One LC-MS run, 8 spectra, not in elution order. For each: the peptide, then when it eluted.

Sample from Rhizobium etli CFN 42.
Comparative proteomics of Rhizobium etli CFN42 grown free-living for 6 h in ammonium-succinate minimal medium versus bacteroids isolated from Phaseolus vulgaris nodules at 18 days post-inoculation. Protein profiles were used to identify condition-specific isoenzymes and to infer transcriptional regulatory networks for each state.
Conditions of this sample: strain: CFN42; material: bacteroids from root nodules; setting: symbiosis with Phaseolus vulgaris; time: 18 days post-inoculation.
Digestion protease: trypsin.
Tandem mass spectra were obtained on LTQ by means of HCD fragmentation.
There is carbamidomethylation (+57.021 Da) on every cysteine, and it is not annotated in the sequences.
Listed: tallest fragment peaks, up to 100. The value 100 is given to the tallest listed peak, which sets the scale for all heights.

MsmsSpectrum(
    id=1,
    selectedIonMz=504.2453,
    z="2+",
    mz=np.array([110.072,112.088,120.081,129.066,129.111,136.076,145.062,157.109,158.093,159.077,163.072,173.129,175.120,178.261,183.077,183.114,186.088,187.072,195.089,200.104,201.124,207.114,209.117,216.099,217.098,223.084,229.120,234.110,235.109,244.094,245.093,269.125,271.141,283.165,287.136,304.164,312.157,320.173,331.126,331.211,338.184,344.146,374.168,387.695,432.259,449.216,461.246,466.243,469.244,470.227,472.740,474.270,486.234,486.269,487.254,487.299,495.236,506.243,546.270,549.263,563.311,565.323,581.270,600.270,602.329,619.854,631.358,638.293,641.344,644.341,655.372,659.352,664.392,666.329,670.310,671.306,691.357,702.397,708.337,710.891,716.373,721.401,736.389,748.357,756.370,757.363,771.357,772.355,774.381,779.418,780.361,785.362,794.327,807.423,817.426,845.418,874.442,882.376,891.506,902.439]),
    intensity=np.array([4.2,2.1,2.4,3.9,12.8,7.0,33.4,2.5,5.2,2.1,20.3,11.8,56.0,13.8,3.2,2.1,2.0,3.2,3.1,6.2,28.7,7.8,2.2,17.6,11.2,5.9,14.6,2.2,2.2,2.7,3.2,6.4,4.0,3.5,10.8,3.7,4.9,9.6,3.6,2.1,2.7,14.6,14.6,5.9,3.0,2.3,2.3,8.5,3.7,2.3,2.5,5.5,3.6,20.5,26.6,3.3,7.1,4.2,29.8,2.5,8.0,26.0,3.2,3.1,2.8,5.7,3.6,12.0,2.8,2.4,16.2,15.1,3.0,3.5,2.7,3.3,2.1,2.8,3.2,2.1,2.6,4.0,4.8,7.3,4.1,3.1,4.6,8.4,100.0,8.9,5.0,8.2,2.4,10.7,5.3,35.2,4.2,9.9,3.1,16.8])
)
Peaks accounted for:
163.072 → y2 +GS
234.110 → y3 +A
320.173 → b2 +RY
546.270 → b4 +PE
659.352 → b5 +L
774.381 → b6 +D
387.695 → b6(2+)
845.418 → b7 +A
902.439 → b8 +G
145.062 → y2-18
216.099 → y3-18
331.126 → y4-18
670.310 → y7-18
641.344 → b5-18
756.370 → b6-18
631.358 → a5
817.426 → a7
874.442 → a8
495.236 → precursor-18(2+)
244.094 → int DAG
112.088 → imm(R-17)
136.076 → imm(Y)
Proposed peptides:
#1 RYPELDAGS (99%)
Eluted at 59.1 min

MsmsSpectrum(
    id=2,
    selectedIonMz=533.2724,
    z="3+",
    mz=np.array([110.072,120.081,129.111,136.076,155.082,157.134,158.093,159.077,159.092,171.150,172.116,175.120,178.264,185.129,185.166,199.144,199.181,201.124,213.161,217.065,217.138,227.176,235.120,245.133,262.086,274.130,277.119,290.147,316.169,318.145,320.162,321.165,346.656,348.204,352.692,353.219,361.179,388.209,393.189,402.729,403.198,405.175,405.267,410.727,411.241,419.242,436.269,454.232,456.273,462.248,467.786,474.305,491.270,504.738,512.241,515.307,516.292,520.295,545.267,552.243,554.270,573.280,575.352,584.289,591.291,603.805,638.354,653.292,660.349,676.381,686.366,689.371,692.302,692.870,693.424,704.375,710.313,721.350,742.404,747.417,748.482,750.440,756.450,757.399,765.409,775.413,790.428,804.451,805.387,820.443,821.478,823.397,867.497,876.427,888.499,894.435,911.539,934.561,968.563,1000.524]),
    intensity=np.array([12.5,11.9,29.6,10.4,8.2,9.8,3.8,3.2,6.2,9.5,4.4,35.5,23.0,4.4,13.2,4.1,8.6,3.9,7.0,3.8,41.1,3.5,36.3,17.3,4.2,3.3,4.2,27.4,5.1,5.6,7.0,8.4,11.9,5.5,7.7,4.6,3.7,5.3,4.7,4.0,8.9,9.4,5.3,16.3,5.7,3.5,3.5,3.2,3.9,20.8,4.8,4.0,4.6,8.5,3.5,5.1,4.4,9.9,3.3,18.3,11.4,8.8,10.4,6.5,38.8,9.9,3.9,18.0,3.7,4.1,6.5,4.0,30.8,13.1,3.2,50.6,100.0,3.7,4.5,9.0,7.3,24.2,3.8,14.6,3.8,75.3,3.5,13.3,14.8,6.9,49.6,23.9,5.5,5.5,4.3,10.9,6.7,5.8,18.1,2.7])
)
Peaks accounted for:
175.120 → y1 +R
290.147 → y2 +D
405.175 → y3 +D
552.243 → y4 +F
653.292 → y5 +T
710.313 → y6 +G
823.397 → y7 +I
894.435 → y8 +A
235.120 → b2 +HP
462.248 → b5 +GGL
591.291 → b6 +E
704.375 → b7 +L
352.692 → b7(2+)
775.413 → b8 +A
388.209 → b8(2+)
888.499 → b9 +I
158.093 → y1-17
318.145 → y5-18(2+)
692.302 → y6-18
346.656 → y6-18(2+)
805.387 → y7-18
403.198 → y7-18(2+)
876.427 → y8-18
274.130 → b3-18
573.280 → b6-18
686.366 → b7-18
757.399 → b8-18
676.381 → a7
747.417 → a8
155.082 → int PG
157.134 → int LA-28
159.077 → int GT
185.129 → int LA
454.232 → int PGGLE
110.072 → imm(H)
120.081 → imm(F)
Proposed peptides:
#1 HPGGLELAIGTFDDR (99%)
Eluted at 123.0 min

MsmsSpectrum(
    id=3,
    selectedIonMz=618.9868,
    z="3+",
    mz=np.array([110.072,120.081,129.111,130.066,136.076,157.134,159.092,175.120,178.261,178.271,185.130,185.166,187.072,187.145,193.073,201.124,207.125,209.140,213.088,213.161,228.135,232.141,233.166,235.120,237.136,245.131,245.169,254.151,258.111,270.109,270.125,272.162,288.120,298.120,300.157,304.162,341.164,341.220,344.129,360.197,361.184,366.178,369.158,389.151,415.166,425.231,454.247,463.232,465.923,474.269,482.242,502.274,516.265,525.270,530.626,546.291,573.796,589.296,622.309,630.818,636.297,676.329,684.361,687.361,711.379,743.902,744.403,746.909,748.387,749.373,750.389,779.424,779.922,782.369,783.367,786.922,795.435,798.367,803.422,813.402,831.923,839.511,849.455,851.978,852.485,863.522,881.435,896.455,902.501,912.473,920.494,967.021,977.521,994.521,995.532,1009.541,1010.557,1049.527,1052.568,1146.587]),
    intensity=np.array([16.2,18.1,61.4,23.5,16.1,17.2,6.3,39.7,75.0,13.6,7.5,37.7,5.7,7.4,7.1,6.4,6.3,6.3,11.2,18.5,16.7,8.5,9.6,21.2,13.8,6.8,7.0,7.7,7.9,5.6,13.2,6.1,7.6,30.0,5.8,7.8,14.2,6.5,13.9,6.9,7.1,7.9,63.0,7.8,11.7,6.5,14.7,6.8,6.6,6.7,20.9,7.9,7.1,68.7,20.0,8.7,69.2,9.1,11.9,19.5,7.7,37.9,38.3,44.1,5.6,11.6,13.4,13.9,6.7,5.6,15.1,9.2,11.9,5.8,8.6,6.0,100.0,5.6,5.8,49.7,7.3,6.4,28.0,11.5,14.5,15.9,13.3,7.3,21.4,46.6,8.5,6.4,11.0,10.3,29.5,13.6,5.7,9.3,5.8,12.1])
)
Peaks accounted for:
175.120 → y1 +R
516.265 → y4 +GFH
684.361 → y6 +PA
813.402 → y7 +E
912.473 → y8 +V
1049.527 → y9 +H
525.270 → y9(2+)
1146.587 → y10 +P
573.796 → y10(2+)
630.818 → y11(2+) +N
687.361 → y12(2+) +I
743.902 → y13(2+) +L
779.424 → y14(2+) +A
298.120 → b2 +[Gln->pyro-Glu]-QW
369.158 → b3 +A
482.242 → b4 +L
622.309 → y11-17(2+)
831.923 → b15-18(2+)
270.125 → a2
341.164 → a3
454.247 → a4
341.220 → int LIN
366.178 → int HVE
463.232 → int PHVE
110.072 → imm(H)
120.081 → imm(F)
159.092 → imm(W)
744.403 → y13(2+) isotope
779.922 → y14(2+) isotope
Proposed peptides:
#1 [Gln->pyro-Glu]-QWALINPHVEPAGFHR (99%)
Eluted at 141.1 min

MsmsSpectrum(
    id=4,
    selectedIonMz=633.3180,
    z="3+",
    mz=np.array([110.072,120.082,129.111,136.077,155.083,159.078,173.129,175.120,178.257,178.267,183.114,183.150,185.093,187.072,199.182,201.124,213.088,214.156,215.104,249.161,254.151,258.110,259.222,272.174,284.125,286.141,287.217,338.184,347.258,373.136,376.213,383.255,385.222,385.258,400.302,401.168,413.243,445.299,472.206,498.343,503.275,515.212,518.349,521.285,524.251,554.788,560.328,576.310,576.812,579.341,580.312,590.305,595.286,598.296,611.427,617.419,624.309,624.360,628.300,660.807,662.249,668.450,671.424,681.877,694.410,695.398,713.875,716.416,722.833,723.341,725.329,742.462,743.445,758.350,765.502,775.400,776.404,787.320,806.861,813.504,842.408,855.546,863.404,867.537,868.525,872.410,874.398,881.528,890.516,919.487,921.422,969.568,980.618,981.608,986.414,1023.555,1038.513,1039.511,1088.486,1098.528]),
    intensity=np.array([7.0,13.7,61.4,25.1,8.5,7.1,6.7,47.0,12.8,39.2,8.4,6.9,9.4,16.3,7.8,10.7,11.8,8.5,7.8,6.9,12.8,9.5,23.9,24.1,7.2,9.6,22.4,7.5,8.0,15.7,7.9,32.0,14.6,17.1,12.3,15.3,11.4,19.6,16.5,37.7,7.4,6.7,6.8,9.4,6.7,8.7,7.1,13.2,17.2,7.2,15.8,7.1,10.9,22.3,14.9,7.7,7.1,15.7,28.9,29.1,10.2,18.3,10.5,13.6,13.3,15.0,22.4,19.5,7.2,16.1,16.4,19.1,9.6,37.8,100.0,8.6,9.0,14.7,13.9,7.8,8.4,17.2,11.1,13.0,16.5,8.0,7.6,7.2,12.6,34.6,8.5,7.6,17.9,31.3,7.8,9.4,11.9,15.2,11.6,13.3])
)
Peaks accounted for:
175.120 → y1 +R
272.174 → y2 +P
385.258 → y3 +I
498.343 → y4 +I
611.427 → y5 +I
668.450 → y6 +G
765.502 → y7 +P
383.255 → y7(2+)
969.568 → y9 +GM[Oxidation]
713.875 → y14(2+)
187.072 → b2 +AD
286.141 → b3 +V
401.168 → b4 +D
472.206 → b5 +A
986.414 → b11
681.877 → y14-64(2+)
159.078 → a2
284.125 → int DAP
515.212 → int PSGSEG
Proposed peptides:
#1 ADVDAPSGSEGM[Oxidation]PGIIIPR (99%)
Eluted at 116.5 min

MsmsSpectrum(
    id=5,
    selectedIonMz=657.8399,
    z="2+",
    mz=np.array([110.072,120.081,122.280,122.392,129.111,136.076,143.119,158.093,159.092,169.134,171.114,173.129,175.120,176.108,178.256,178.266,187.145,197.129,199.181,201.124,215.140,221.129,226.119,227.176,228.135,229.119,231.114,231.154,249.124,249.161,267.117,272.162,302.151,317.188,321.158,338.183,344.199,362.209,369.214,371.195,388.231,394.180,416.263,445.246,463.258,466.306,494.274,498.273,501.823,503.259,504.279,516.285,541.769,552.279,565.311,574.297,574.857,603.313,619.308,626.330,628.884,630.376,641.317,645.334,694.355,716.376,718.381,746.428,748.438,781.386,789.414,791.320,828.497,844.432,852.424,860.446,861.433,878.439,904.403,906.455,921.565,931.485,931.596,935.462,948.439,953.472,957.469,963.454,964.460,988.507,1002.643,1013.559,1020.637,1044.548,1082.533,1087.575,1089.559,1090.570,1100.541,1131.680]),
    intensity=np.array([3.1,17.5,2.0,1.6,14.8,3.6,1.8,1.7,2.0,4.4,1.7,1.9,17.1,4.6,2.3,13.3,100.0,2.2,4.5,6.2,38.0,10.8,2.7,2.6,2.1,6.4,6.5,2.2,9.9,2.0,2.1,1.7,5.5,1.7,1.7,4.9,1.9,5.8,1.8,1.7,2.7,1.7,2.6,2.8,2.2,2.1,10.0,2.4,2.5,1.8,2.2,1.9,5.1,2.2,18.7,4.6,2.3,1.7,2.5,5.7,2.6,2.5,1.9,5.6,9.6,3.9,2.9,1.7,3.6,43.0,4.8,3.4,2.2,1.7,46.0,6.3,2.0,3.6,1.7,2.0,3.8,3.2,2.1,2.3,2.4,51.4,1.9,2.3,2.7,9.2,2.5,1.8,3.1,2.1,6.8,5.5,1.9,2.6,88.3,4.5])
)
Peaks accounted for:
175.120 → y1 +R
338.183 → y2 +Y
494.274 → y4 +GV
565.311 → y5 +A
694.355 → y6 +E
781.386 → y7 +S
852.424 → y8 +A
953.472 → y9 +T
1100.541 → y10 +F
215.140 → b2 +TI
362.209 → b3 +F
463.258 → b4 +T
158.093 → y1-17
321.158 → y2-17
935.462 → y9-18
1082.533 → y10-18
541.769 → y10-18(2+)
197.129 → b2-18
344.199 → b3-18
445.246 → b4-18
516.285 → b5-18
603.313 → b6-18
187.145 → a2
221.129 → int FT-28
228.135 → int AGV
231.114 → int FT-18
249.124 → int FT
120.081 → imm(F)
136.076 → imm(Y)
Proposed peptides:
#1 TIFTASEAGVYR (99%)
Eluted at 97.6 min

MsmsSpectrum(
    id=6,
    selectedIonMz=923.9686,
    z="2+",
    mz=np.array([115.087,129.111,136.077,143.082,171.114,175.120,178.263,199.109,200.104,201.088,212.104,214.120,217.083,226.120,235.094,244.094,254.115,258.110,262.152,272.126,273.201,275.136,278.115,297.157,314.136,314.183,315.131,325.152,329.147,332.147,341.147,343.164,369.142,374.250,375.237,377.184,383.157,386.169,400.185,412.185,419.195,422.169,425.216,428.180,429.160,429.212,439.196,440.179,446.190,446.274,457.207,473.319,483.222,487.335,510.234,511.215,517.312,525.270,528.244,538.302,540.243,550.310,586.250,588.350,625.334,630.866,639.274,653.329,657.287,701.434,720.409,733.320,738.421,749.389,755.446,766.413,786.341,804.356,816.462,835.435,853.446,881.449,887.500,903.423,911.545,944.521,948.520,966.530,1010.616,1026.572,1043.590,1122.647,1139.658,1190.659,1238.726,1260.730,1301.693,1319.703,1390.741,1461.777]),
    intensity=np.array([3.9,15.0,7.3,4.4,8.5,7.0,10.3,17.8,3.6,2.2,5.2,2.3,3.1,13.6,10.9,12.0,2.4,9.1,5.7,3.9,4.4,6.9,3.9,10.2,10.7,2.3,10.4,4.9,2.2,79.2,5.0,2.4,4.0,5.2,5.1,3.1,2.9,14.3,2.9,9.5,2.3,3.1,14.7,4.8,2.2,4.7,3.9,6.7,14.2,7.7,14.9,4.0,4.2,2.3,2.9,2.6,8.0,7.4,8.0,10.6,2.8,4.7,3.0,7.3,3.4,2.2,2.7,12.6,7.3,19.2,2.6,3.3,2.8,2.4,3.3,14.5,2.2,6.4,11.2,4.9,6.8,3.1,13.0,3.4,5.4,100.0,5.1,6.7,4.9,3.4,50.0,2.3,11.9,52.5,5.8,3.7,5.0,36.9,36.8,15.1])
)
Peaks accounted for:
175.120 → y1 +R
262.152 → y2 +S
375.237 → y3 +L
446.274 → y4 +A
517.312 → y5 +A
588.350 → y6 +A
701.434 → y7 +L
816.462 → y8 +D
887.500 → y9 +A
944.521 → y10 +G
1043.590 → y11 +V
1190.659 → y12 +F
1319.703 → y13 +E
1390.741 → y14 +A
1461.777 → y15 +A
143.082 → b2 +AA
258.110 → b3 +D
386.169 → b4 +Q
457.207 → b5 +A
528.244 → b6 +A
657.287 → b7 +E
804.356 → b8 +F
903.423 → b9 +V
1026.572 → y11-17
1301.693 → y13-18
369.142 → b4-17
439.196 → b5-18
440.179 → b5-17
510.234 → b6-18
511.215 → b6-17
639.274 → b7-18
786.341 → b8-18
115.087 → a2
429.212 → a5
200.104 → int QA
201.088 → int AE
214.120 → int AAA
244.094 → int DQ
254.115 → int AAE-18
272.126 → int AAE
315.131 → int ADQ
343.164 → int VGAD
400.185 → int QAAE
419.195 → int AAEF
Proposed peptides:
#1 AADQAAEFVGADLAAALSR (99%)
Eluted at 168.6 min

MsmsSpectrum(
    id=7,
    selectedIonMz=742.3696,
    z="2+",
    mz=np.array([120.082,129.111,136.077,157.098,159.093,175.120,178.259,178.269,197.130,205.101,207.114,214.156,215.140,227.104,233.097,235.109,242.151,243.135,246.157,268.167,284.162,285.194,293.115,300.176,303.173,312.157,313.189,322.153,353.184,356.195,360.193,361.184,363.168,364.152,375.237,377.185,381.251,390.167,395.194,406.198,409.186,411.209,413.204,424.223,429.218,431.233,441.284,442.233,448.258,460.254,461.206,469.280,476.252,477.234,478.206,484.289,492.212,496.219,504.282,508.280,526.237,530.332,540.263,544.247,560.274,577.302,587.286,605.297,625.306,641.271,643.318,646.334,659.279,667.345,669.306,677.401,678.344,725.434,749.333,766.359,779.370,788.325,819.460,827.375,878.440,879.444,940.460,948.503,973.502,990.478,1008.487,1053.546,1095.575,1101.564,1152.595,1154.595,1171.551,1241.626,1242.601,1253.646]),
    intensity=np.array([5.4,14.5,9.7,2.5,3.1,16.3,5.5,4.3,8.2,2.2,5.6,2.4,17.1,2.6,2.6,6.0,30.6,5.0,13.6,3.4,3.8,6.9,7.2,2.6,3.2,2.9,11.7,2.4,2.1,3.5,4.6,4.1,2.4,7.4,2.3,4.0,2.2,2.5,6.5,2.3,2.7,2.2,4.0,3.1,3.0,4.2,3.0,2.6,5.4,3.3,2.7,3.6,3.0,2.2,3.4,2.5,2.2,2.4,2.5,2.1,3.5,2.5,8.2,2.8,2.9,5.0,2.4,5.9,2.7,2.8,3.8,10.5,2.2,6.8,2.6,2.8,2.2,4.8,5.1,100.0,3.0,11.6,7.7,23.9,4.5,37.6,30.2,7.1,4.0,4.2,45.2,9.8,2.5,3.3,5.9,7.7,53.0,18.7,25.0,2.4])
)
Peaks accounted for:
175.120 → y1 +R
540.263 → y4 +YAM
669.306 → y5 +E
766.359 → y6 +P
879.444 → y7 +I
1008.487 → y8 +E
1171.551 → y9 +Y
678.344 → y11(2+) +LA
242.151 → b3 +AGL
313.189 → b4 +A
476.252 → b5 +Y
605.297 → b6 +E
749.333 → y6-17
990.478 → y8-18
587.286 → b6-18
214.156 → a3
285.194 → a4
448.258 → a5
577.302 → a6
207.114 → int AY-28
227.104 → int PE
235.109 → int AY
293.115 → int YE
364.152 → int AYE
390.167 → int PEY
406.198 → int YEI
461.206 → int PEYA
477.234 → int LAYE
136.077 → imm(Y)
Proposed peptides:
#1 AGLAYEIPEYAMR (98%)
Another precursor seems to contribute: EISTLLCYEVTR, charge 2, m/z 742.38; its peaks: b2 243.135, y3 375.237, y4 504.282, y5 667.345, y6 827.375, y7 940.460, y8 1053.546, y9 1154.595, y10 1241.626
Eluted at 133.9 min

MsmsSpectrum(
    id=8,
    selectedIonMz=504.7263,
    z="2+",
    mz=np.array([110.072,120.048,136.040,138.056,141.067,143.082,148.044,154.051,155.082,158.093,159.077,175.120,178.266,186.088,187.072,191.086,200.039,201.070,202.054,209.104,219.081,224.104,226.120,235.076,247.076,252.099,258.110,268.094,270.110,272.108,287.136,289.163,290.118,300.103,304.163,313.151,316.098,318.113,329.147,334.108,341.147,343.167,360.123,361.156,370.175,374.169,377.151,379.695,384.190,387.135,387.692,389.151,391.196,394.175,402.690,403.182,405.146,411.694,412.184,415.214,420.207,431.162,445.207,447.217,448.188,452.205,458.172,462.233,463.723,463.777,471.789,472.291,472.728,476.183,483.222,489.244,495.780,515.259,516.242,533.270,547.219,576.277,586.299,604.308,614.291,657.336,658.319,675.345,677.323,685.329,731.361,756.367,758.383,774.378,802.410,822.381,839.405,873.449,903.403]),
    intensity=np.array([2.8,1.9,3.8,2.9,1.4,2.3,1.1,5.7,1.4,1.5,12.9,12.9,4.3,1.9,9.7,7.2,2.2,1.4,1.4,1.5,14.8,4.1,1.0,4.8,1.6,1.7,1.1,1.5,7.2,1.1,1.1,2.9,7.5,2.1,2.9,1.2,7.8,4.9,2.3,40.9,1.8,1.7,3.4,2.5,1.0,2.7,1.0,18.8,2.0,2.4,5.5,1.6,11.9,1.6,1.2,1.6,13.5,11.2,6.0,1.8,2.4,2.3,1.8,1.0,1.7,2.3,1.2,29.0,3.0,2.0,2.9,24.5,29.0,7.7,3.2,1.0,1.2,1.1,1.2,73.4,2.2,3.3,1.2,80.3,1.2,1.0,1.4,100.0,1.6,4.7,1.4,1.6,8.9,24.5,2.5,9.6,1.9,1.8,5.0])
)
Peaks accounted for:
175.120 → y1 +R
304.163 → y2 +E
391.196 → y3 +S
462.233 → y4 +A
533.270 → y5 +A
604.308 → y6 +A
675.345 → y7 +A
822.381 → y8 +M[Oxidation]
411.694 → y8(2+)
447.217 → y9(2+) +A
187.072 → b2 +DA
334.108 → b3 +M[Oxidation]
405.146 → b4 +A
476.183 → b5 +A
547.219 → b6 +A
158.093 → y1-17
287.136 → y2-17
374.169 → y3-17
445.207 → y4-17
515.259 → y5-18
516.242 → y5-17
586.299 → y6-18
657.336 → y7-18
658.319 → y7-17
758.383 → y8-64
379.695 → y8-64(2+)
402.690 → y8-18(2+)
403.182 → y8-17(2+)
415.214 → y9-64(2+)
270.110 → b3-64
316.098 → b3-18
341.147 → b4-64
387.135 → b4-18
412.184 → b5-64
458.172 → b5-18
483.222 → b6-64
159.077 → a2
377.151 → a4
448.188 → a5
472.728 → precursor-64(2+)
143.082 → int AA
191.086 → int AM[Oxidation]-28
219.081 → int AM[Oxidation]
290.118 → int AM[Oxidation]A
361.156 → int AM[Oxidation]AA
Proposed peptides:
#1 DAM[Oxidation]AAAASER (99%)
Eluted at 27.8 min